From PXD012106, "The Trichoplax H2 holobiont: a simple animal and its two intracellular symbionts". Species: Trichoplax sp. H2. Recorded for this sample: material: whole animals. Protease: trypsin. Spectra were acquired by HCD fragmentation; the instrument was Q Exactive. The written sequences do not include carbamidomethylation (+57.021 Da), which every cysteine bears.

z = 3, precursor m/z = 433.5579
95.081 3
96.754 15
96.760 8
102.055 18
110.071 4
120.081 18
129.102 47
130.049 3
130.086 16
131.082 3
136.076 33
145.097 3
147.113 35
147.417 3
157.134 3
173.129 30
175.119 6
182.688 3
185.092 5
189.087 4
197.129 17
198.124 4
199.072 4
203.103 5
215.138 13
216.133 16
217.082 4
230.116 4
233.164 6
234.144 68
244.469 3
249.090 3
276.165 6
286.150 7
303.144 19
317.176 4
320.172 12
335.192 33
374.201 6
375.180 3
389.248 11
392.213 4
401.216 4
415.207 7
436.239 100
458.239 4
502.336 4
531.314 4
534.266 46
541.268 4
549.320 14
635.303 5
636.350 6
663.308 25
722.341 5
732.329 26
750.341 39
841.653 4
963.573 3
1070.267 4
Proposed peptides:
- YRVDESITTSK (99%)
Precursor error: +0.4 ppm
Intensity explained: 76%
Precursor neutral mass: 1297.652 Da
Residues the ladder does not order: Y1-R2, V3-D4
Fragment matches:
E immonium 102.055
y1-H2O 129.102
y1-NH3 130.086
Y immonium 136.076
y1 147.113
internal-TT-H2O 185.092
internal-TS 189.087
internal-IT-H2O 197.129
internal-ES-H2O 199.072
internal-TT 203.103
internal-IT 215.138
y2-H2O 216.133
internal-ES 217.082
y2 234.144
b2-NH3 303.144
b2 320.172
y3 335.192
y7-H2O++ 374.201
y4 436.239
y5-H2O 531.314
b4 534.266
y5 549.320
y6 636.350
b5 663.308
a6 722.341
b6-H2O 732.329
b6 750.341